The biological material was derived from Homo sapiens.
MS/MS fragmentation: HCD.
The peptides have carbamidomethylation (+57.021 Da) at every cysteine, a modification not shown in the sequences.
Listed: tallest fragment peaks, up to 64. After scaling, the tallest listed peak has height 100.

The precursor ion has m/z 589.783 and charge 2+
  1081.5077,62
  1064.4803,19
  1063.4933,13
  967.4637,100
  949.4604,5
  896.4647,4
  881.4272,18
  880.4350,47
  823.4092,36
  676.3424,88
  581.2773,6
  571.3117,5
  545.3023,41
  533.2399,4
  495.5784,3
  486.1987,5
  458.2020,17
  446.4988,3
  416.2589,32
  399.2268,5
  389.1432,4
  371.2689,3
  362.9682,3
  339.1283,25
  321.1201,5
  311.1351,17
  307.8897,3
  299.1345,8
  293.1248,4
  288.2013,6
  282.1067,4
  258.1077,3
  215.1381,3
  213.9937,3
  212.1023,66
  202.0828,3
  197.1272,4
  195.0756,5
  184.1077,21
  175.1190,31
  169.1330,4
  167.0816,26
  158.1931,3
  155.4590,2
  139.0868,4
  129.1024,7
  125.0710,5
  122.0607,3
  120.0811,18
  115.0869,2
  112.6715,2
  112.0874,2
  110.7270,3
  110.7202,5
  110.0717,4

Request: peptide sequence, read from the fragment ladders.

For precursor m/z 589.783 and charge 2+: neutral mass 1177.551 Da.

From the C-terminus, the y series, with water plus one proton (19.018) as its origin:
y1 175.1190: +156.1012 = R
y2 288.2013: +113.0823 = L/I
y3 416.2589: +128.0576 = Q
y4 545.3023: +129.0434 = E
y5 676.3424: +131.0401 = M
y6 823.4092: +147.0668 = F
y7 880.4350: +57.0258 = G
y8 967.4637: +87.0287 = S
y9 1081.5077: +114.0440 = N
MH+ exceeds the last y ion by 97.05, corresponding to P

b ions: N-terminus first, starting mass one proton (1.007):
b2 212.1023: +211.0950 = possibly N + P
b3 299.1345: +87.0322 = S

Result: PNSGFMEQLR, 1177.555 Da (calculated). Caveat: nothing in these steps tells L from I.

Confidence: 99%
Peak annotations: 967.46 (y_8) | 676.34 (y_5) | 212.10 (b_2) | 1081.51 (y_9) | 880.44 (y_7) | 545.30 (y_4) | 823.41 (y_6) | 416.26 (y_3) | 175.12 (y_1) | 339.13 (b_4-NH3) | 184.11 (a_2) | 1064.48 (y_9-NH3) | 120.08 (imm F) | 1063.49 (y_9-H2O) | 299.13 (b_3) | 288.20 (y_2) | 195.08 (b_2-NH3) | 949.46 (y_8-H2O) | 486.20 (b_5-NH3) | 282.11 (b_3-NH3) | 258.11 (internal EQ) | 202.08 (internal NS) | 112.09 (imm R-NH3)